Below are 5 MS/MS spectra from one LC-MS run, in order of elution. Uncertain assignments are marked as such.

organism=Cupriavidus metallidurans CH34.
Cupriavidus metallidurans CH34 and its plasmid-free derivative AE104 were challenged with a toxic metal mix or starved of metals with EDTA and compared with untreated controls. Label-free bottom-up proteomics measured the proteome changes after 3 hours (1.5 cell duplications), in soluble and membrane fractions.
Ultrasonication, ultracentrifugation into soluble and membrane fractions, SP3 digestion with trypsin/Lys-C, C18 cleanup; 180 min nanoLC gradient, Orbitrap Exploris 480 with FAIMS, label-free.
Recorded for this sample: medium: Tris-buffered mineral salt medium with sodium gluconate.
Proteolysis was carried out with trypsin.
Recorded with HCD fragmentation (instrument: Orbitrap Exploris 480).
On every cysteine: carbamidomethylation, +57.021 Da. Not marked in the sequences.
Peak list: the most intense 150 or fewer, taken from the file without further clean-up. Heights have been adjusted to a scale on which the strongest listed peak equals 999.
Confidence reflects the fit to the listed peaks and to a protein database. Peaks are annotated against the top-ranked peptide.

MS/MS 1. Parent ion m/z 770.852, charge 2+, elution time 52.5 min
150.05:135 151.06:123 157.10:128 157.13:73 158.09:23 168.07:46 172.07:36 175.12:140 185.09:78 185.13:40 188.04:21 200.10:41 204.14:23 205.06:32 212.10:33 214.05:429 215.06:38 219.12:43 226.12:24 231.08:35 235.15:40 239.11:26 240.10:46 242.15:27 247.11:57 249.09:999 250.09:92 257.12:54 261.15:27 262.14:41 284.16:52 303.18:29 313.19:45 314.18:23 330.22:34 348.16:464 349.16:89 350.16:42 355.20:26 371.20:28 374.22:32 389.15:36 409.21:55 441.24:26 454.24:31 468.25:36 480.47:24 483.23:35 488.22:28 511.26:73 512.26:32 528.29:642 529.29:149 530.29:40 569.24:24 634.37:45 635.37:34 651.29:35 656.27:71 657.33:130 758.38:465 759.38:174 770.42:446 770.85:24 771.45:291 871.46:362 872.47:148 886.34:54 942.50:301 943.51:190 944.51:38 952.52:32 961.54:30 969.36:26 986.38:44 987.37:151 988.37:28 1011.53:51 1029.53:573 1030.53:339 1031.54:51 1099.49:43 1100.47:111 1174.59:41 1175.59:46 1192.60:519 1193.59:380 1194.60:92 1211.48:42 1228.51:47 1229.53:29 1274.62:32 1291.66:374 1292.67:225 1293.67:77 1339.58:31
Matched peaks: 262.14: y_2 | 409.21: y_3 | 569.24: y_4 | 656.27: y_5 | 886.34: y_7 | 987.37: y_8 | 1100.47: y_9 | 1228.51: y_10 | 185.13: b_2 | 313.19: b_3 | 441.24: b_4 | 969.36: y_8-H2O | 1211.48: y_10-NH3 | 157.13: a_2 | 770.85: precursor++ | 988.37: y_8 iso1
Top hit: LAQQLTDN[+0.9840]SCFDK (good)

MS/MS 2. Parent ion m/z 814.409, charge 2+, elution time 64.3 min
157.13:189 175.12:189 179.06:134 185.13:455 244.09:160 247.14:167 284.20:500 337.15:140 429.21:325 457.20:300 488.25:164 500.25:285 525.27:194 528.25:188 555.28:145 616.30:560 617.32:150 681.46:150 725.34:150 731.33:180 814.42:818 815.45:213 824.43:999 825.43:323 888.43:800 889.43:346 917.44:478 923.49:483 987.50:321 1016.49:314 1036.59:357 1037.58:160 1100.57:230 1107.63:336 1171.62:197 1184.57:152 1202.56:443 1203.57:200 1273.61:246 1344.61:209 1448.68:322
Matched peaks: 175.12: y_1 | 888.43: y_8 | 987.50: y_9 | 1100.57: y_10 | 1171.62: y_11 | 244.09: b_3 | 457.20: b_6 | 528.25: b_7 | 824.43: y_8-CH4SO | 923.49: y_9-CH4SO | 1036.59: y_10-CH4SO | 429.21: a_6 | 500.25: a_7 | 284.20: int VAI | 825.43: y_8-CH4SO iso1 | 889.43: y_8 iso1
Top hit: AN[+0.9840]GGGVAIVPTAPEAM[+15.9949]R (fair)

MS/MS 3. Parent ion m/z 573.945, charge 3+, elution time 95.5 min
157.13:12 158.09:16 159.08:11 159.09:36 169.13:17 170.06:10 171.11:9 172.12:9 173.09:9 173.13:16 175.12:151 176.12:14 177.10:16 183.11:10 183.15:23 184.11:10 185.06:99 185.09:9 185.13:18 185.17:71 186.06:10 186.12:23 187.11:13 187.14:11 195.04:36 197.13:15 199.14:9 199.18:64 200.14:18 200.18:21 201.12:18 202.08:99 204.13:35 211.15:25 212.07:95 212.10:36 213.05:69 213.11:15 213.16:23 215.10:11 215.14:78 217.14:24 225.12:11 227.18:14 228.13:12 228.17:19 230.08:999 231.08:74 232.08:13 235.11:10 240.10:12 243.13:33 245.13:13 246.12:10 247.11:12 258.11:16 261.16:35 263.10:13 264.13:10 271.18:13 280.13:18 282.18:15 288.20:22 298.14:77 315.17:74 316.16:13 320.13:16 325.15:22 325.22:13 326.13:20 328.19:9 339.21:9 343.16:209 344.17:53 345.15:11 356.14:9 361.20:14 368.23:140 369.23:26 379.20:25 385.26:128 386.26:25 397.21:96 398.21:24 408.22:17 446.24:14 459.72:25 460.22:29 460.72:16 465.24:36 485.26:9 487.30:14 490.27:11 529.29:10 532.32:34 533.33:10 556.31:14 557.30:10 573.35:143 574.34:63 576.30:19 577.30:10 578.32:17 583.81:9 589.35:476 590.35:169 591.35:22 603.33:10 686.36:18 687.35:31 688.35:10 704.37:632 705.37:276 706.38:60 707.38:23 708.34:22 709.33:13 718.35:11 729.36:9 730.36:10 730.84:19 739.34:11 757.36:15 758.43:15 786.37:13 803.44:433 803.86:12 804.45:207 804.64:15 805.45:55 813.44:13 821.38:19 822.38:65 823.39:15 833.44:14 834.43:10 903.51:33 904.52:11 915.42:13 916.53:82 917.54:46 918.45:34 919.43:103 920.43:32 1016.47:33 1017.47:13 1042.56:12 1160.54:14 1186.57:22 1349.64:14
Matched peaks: 204.13: y_2 | 261.16: y_3 | 408.22: y_4 | 465.24: y_5 | 578.32: y_6 | 915.42: y_9 | 1016.47: y_10 | 1186.57: y_12 | 1349.64: y_13 | 739.34: y_14++ | 803.86: y_15++ | 243.13: b_2 | 704.37: b_6 | 186.12: y_2-H2O | 187.11: y_2-NH3 | 730.36: y_14-H2O++ | 730.84: y_14-NH3++ | 225.12: b_2-H2O | 686.36: b_6-H2O | 215.14: a_2 | 705.37: b_6 iso1 | 706.38: b_6 iso2 | 707.38: b_6 iso3 | 1017.47: y_10 iso1
Top hit: IEQYGLTAEDLGFGGK, carrying a sodium ion in place of a proton (+21.982 Da) at an undetermined site (good)

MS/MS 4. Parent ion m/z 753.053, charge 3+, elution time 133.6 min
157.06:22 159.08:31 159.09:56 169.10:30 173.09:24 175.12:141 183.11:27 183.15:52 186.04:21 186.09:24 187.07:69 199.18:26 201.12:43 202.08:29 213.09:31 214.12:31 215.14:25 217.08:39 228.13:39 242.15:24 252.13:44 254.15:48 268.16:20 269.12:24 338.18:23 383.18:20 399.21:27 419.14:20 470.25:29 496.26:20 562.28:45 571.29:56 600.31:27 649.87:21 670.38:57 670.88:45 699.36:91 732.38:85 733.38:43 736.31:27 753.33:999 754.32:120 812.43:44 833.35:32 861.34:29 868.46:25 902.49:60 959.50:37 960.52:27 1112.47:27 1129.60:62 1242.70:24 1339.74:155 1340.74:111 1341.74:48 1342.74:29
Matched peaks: 175.12: y_1 | 399.21: y_3 | 470.25: y_4 | 571.29: y_5 | 699.36: y_6 | 812.43: y_7 | 959.50: y_8 | 1129.60: y_10 | 1242.70: y_11 | 1339.74: y_12 | 670.38: y_12++ | 187.07: b_2 | 159.08: a_2 | 173.09: int TA | 215.14: int IT | 217.08: int TN[+0.9840] | 242.15: int LQ | 268.16: int PLG | 419.14: int N[+0.9840]SSE | 670.88: y_12++ iso1 | 1340.74: y_12 iso1 | 1341.74: y_12 iso2 | 1342.74: y_12 iso3
Top hit: EGITN[+0.9840]SSEVPLGLFLQTASHR (good)

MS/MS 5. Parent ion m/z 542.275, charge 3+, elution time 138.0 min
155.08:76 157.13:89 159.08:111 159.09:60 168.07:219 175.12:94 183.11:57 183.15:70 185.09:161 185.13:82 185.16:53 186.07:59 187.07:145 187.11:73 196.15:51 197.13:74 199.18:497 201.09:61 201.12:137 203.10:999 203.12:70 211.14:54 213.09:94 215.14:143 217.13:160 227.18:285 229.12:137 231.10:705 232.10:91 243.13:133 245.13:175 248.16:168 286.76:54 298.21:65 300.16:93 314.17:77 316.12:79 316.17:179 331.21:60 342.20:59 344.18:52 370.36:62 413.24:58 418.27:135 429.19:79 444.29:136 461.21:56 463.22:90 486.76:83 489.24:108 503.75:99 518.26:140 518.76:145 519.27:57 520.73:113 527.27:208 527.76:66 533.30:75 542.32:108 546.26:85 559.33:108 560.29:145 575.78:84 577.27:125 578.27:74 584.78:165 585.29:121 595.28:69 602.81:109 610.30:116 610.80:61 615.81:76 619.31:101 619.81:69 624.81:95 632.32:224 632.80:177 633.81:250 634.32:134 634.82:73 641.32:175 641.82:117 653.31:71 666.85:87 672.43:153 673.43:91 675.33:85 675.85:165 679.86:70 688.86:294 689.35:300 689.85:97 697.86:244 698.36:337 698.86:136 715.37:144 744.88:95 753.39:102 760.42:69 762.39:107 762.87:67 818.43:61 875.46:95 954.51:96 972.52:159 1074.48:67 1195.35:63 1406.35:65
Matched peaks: 248.16: y_2 | 418.27: y_4 | 533.30: y_5 | 760.42: y_8 | 584.78: y_12++ | 641.32: y_13++ | 697.86: y_14++ | 762.39: y_15++ | 231.10: b_2 | 344.18: b_3 | 201.12: y_4-NH3++ | 575.78: y_12-H2O++ | 632.32: y_13-H2O++ | 632.80: y_13-NH3++ | 688.86: y_14-H2O++ | 689.35: y_14-NH3++ | 753.39: y_15-H2O++ | 213.09: b_2-H2O | 203.10: a_2 | 232.10: b_2 iso1 | 585.29: y_12++ iso1 | 641.82: y_13++ iso1 | 689.85: y_14-NH3++ iso1 | 698.36: y_14++ iso1 | 698.86: y_14++ iso2
Top hit: TELIDAIAAGVDGLTK, carrying a calcium ion in place of two protons (+37.947 Da) at an undetermined site (good)